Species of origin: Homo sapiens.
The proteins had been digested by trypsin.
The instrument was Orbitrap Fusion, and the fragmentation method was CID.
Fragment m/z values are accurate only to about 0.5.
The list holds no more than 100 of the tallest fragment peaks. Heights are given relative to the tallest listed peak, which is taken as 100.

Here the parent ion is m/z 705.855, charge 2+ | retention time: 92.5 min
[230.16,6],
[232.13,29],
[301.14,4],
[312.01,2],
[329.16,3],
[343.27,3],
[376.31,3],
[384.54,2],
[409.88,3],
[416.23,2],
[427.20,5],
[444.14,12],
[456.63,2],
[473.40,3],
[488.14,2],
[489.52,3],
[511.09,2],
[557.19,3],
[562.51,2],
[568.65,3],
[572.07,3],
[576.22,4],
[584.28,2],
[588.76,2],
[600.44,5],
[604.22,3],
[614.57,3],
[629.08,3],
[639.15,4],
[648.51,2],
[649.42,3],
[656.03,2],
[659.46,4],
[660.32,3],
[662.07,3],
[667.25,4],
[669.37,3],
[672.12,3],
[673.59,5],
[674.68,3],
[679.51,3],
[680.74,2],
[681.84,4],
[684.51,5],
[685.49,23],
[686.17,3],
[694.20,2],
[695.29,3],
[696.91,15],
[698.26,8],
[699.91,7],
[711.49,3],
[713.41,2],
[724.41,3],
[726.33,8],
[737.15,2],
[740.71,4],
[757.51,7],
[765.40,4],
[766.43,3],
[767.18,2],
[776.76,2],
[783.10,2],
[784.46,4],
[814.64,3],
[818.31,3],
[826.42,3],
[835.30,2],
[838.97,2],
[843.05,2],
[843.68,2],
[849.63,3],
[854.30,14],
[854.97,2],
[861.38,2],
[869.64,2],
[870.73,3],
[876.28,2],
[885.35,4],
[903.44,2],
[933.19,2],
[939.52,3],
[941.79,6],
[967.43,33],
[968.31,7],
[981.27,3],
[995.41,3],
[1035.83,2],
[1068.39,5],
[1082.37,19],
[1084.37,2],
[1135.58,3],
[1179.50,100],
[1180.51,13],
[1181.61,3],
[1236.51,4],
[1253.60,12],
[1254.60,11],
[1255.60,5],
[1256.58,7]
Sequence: [TMT6plex]-VSC[Carbamidomethyl]MFIPDGR
Certainty: secure
Other candidates: -
Calculated mass: 1409.6998 Da
Intensity explained: 46%
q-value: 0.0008
Neutral mass: 1409.695 Da
Order not shown by the fragments: M4-F5, P7-D8
Peak identities:
232.13: y2
444.14: y4
557.19: y5
835.30: y7
995.41: y8
1082.37: y9
416.23: b2
576.22: b3
854.30: b5
967.43: b6
1179.50: b8
1236.51: b9
818.31: y7-NH3
301.14: a1
696.91: p-H2O(2+)
968.31: b6 M+1
1180.51: b8 M+1